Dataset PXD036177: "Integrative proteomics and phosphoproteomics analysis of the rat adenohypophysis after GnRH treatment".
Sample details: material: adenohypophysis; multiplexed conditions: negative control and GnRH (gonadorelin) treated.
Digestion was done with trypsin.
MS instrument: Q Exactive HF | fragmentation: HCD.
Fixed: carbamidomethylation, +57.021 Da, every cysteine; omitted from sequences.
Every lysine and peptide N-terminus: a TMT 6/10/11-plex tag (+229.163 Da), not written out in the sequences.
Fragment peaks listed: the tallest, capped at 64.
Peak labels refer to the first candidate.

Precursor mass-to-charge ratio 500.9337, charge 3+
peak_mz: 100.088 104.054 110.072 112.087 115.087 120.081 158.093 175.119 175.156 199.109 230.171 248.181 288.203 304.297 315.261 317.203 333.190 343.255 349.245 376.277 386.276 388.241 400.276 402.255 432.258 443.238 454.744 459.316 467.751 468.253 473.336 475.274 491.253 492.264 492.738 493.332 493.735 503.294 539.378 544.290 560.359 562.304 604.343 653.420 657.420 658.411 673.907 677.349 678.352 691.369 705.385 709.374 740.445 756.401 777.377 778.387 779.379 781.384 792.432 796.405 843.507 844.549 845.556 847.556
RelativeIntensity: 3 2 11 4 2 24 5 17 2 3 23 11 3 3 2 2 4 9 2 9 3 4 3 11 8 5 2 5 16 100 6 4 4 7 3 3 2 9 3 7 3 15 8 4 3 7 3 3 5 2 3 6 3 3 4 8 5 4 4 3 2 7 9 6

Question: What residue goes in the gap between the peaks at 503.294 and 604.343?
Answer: The separation is 101.049, consistent with threonine (T) at residue mass 101.048.

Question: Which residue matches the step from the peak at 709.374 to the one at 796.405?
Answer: The interval measures 87.031 and matches serine (S), residue mass 87.032.

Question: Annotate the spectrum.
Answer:
m/z 175.119: y1
m/z 333.190: y3
m/z 432.258: y4
m/z 503.294: y5
m/z 604.343: y6
m/z 705.385: y7
m/z 317.203: b1
m/z 475.274: b3
m/z 562.304: b4
m/z 709.374: b5
m/z 796.405: b6
m/z 158.093: y1-NH3
m/z 544.290: b4-H2O
m/z 691.369: b5-H2O
m/z 112.087: Imm-R-NH3
m/z 120.081: Imm-F
m/z 230.171: cleaved tag

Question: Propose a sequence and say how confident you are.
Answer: SSASFSTTAVSAR [secure, 99%]

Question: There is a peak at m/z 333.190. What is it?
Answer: m/z: 333.190 | Ion: y3 | Description: the last 3 residues (SAR), charge 1+

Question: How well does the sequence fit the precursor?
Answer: Calculated m/z: 500.9334; error: +0.7 ppm.

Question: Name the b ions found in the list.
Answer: b1, b3, b4, b5 and b6.

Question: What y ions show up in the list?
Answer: y1, y3, y4, y5, y6 and y7.